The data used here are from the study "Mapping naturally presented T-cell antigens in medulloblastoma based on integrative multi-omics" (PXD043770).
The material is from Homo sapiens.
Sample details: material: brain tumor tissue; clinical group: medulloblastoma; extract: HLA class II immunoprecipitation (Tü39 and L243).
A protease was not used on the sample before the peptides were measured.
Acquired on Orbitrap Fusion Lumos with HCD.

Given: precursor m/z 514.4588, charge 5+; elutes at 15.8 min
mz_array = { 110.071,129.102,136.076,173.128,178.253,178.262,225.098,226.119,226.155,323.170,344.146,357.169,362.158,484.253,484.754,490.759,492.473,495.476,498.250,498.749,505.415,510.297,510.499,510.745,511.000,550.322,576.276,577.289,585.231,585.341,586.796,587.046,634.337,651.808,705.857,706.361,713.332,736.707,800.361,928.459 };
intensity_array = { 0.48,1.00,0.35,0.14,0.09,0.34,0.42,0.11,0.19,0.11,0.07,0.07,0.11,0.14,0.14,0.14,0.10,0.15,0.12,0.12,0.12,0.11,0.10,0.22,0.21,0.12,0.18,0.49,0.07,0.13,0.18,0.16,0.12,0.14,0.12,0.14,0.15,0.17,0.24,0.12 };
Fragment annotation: 110.071 is immonium H, 136.076 is immonium Y, 225.098 is b2, 344.146 is b3-H2O, 357.169 is y6^2, 362.158 is b3, 498.250 is b9^2, 498.749 is b9^2+i, 576.276 is y5, 577.289 is y10^2, 634.337 is int. PARTAH, 651.808 is b12^2, 705.857 is y13^2, 706.361 is y13^2+i, 713.332 is y6, 800.361 is y7, 928.459 is y8
Peptide call: SHHPARTAHYGSLPQKSHGRTQD (90%)
Formula: C108H166N40O34
Theoretical neutral mass: 2567.2490 Da
From protein: Myelin basic protein (MBP, P02686)
Location: 194-216